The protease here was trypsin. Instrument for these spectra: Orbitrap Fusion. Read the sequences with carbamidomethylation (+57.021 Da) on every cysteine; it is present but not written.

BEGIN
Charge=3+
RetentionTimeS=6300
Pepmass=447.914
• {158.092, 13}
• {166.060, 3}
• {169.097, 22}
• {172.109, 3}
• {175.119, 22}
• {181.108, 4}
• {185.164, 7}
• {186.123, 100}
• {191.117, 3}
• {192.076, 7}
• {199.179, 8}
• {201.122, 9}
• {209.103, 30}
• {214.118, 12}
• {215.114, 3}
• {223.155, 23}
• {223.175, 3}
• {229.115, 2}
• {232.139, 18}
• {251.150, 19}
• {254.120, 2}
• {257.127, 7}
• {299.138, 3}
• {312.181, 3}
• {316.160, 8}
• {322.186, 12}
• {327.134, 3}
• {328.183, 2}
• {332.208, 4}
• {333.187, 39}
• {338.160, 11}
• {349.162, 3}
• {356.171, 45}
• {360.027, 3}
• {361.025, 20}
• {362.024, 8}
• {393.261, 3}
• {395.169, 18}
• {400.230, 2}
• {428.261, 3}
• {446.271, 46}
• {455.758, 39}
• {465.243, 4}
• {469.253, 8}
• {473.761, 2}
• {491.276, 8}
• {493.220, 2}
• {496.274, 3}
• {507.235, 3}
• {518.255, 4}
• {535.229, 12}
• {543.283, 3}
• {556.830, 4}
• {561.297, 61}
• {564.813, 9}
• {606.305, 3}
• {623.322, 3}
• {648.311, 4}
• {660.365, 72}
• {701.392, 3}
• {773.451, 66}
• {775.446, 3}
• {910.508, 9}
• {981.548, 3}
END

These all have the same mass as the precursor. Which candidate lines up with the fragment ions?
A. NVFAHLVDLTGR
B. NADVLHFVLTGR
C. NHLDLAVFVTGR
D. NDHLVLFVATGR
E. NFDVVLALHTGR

A, peptide NVFAHLVDLTGR.

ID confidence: confident
Identified fragments: 158.09 [y1-NH3+] | 175.12 [y1+] | 181.11 [internal-AH-CO] | 186.12 [a2+] | 209.10 [internal-AH] | 214.12 [b2+] | 215.11 [y2-NH3+] | 223.16 [internal-HL-CO] | 232.14 [y2+] | 251.15 [internal-HL] | 316.16 [y3-NH3+] | 322.19 [internal-AHL] | 328.18 [internal-LVD] | 333.19 [y3+] | 356.17 [internal-FAH] | 428.26 [y4-H2O+] | 446.27 [y4+] | 455.76 [y8++] | 465.24 [internal-HLVD] | 469.25 [internal-FAHL] | 491.28 [y9++] | 496.27 [b9-H2O++] | 543.28 [y5-H2O+] | 561.30 [y5+] | 564.81 [y10++] | 660.37 [y6+] | 773.45 [y7+] | 910.51 [y8+] | 981.55 [y9+]